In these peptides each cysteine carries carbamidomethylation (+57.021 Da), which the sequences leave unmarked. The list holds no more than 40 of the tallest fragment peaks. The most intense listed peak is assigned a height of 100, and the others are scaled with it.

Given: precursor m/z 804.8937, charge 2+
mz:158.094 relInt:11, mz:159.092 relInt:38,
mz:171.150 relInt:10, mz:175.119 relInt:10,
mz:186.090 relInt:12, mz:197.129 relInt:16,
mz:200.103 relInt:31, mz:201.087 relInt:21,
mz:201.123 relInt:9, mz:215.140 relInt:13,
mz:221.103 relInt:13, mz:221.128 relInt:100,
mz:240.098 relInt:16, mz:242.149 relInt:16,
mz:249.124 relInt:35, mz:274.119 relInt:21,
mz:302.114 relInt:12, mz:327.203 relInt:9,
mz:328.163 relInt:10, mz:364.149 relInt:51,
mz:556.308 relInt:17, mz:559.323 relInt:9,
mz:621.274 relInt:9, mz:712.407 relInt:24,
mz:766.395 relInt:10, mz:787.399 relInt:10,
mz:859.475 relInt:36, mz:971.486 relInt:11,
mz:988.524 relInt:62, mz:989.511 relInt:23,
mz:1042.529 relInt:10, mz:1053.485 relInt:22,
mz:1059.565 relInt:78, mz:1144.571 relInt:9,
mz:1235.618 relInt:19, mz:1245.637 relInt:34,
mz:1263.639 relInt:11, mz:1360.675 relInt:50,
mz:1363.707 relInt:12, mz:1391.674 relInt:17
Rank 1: TFDWAEFRPIQQA
Certainty: 0.99
Elemental formula: C75H105N19O21 | Theoretical neutral mass: 1607.7732 Da | Precursor mass error: -0.2 ppm | Observed mass: 1607.773 Da | Peptide ends: one end was not made by the enzyme | Residues whose order the peaks leave open: T1-F2, P9-I10, Q12-A13
Identified fragments: {"Imm-W": 159.092, "y2-H2O": 200.103, "y2-NH3": 201.087, "a2": 221.128, "internal IQ": 242.149, "b2": 249.124, "internal DW-CO": 274.119, "internal DW": 302.114, "y3-H2O": 328.163, "b3": 364.149, "y5": 556.308, "b5": 621.274, "y6": 712.407, "y7": 859.475, "y8-NH3": 971.486, "y8": 988.524, "y9-NH3": 1042.529, "b8": 1053.485, "y9": 1059.565, "a10": 1235.618, "y10": 1245.637, "b10": 1263.639, "y11": 1360.675, "b11": 1391.674}

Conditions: The origin of the sample is Homo sapiens. Sample details: strain: HEK293T; material: cells; genotype: overexpression of GFP-USF2; treatment: GFP-Trap pull-down (bait GFP-USF2); extract: GFP-Trap eluate. Proteolytic enzyme: trypsin. MS2 spectra: HCD, acquired on Orbitrap Exploris 240.